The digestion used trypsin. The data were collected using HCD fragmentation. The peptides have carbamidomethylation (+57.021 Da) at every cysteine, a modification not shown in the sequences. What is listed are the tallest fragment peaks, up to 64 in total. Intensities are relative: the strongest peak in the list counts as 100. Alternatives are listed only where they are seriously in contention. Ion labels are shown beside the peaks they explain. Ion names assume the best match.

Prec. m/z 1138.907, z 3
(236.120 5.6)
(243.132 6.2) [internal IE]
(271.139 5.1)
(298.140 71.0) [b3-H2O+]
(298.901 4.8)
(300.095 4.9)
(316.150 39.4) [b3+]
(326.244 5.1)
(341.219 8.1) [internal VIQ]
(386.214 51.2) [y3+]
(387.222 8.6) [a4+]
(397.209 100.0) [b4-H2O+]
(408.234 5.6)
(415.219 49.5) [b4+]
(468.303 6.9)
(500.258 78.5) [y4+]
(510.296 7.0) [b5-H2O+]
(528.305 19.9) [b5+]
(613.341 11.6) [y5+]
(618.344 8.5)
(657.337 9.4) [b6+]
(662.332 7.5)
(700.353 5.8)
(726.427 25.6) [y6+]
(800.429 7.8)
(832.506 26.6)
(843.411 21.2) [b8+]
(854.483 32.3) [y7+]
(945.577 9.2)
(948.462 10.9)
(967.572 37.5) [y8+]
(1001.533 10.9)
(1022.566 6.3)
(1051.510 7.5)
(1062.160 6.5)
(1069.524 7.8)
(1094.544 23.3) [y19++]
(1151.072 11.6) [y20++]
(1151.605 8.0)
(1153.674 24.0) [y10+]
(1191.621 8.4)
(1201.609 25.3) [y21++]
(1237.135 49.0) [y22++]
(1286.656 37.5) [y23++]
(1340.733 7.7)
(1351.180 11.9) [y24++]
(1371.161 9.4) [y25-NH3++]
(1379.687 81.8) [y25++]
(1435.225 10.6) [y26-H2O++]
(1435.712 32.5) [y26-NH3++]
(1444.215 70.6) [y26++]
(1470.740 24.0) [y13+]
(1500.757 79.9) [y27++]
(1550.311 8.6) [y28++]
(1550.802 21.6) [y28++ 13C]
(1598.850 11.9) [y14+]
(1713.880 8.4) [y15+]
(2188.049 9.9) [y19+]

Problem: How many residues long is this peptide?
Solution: 31 amino acid residues.

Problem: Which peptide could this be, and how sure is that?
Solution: DVTVIEGEVATISCQVN[Deamidated]KSDDSVIQLLNPNR (confidence 0.85); alternatively DVTVIEGEVATISCQ[Deamidated]VNKSDDSVIQLLNPNR (confidence 0.10)